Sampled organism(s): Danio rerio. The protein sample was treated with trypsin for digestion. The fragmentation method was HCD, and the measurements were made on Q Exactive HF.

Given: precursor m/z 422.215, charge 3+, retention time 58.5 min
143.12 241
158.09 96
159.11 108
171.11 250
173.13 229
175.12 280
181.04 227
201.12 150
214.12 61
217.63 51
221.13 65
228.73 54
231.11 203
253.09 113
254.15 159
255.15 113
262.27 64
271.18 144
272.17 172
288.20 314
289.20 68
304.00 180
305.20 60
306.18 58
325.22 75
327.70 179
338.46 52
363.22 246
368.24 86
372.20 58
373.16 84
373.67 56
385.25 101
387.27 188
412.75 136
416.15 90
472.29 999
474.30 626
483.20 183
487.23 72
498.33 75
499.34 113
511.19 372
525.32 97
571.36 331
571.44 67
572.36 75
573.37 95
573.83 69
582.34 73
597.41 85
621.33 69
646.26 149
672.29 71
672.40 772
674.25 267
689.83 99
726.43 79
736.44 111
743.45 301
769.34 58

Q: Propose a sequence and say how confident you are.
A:
  EFDHYVSVLR: 0.99

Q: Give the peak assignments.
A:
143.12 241 n/a
158.09 96 y1-NH3
159.11 108 n/a
171.11 250 n/a
173.13 229 n/a
175.12 280 y1
181.04 227 n/a
201.12 150 n/a
214.12 61 n/a
217.63 51 n/a
221.13 65 n/a
228.73 54 n/a
231.11 203 n/a
253.09 113 n/a
254.15 159 n/a
255.15 113 n/a
262.27 64 n/a
271.18 144 y2-NH3
272.17 172 n/a
288.20 314 y2
289.20 68 n/a
304.00 180 n/a
305.20 60 n/a
306.18 58 n/a
325.22 75 n/a
327.70 179 n/a
338.46 52 n/a
363.22 246 n/a
368.24 86 n/a
372.20 58 n/a
373.16 84 n/a
373.67 56 n/a
385.25 101 n/a
387.27 188 y3
412.75 136 n/a
416.15 90 internal DHY
472.29 999 n/a
474.30 626 y4
483.20 183 n/a
487.23 72 internal HYVS
498.33 75 n/a
499.34 113 n/a
511.19 372 b4-H2O
525.32 97 n/a
571.36 331 n/a
571.44 67 n/a
572.36 75 n/a
573.37 95 y5
573.83 69 n/a
582.34 73 n/a
597.41 85 n/a
621.33 69 n/a
646.26 149 n/a
672.29 71 n/a
672.40 772 n/a
674.25 267 b5-H2O
689.83 99 n/a
726.43 79 n/a
736.44 111 y6
743.45 301 n/a
769.34 58 n/a
Further peaks fit a co-eluting peptide: VATVSLPR, 2+, precursor 421.76. Ions: b2 171.11, y3 385.25, y4 472.29, y6 672.40, y7 743.45